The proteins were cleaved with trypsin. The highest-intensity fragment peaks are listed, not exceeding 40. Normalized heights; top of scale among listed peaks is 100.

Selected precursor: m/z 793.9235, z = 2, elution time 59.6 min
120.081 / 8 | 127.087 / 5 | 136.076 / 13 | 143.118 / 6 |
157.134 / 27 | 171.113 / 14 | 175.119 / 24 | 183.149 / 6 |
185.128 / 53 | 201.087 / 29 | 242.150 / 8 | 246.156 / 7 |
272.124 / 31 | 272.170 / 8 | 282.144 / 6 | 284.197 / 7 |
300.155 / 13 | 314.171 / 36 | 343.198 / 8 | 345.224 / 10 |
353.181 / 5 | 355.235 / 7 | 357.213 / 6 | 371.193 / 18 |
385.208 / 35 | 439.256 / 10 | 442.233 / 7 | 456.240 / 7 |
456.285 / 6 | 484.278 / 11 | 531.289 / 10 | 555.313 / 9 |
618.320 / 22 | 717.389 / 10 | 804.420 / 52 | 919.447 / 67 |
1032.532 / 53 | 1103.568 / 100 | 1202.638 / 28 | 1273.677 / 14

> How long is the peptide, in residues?
16 amino acid residues.

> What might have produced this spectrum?
- LAEAVAIDSVSGEVAR (confidence 99%)

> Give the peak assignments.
[(175.119, "y1"), (246.156, "y2"), (345.224, "y3"), (531.289, "y5"), (618.320, "y6"), (717.389, "y7"), (804.420, "y8"), (919.447, "y9"), (1032.532, "y10"), (1103.568, "y11"), (1202.638, "y12"), (1273.677, "y13"), (185.128, "b2"), (314.171, "b3"), (385.208, "b4"), (484.278, "b5"), (555.313, "b6"), (157.134, "a2"), (357.213, "a4"), (456.285, "a5"), (143.118, "int(AV-CO)"), (171.113, "int(AV)"), (201.087, "int(AE)"), (242.150, "int(AVA)"), (272.124, "int(AEA)"), (282.144, "int(EAV-H2O)"), (284.197, "int(VAI)"), (300.155, "int(EAV)"), (355.235, "int(AVAI)"), (371.193, "int(AEAV)")]

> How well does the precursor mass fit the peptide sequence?
A theoretical m/z of 793.9229 puts the error at +0.8 ppm.

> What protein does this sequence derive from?
CNDP dipeptidase 2 (PTSG_10206, F2UQL9, Salpingoeca rosetta), residues 38 to 53.

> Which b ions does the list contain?
b2, b3, b4, b5 and b6.

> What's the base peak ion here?
The m/z 1103.568 peak is y11, meaning the last 11 residues (AIDSVSGEVAR), charge 1+.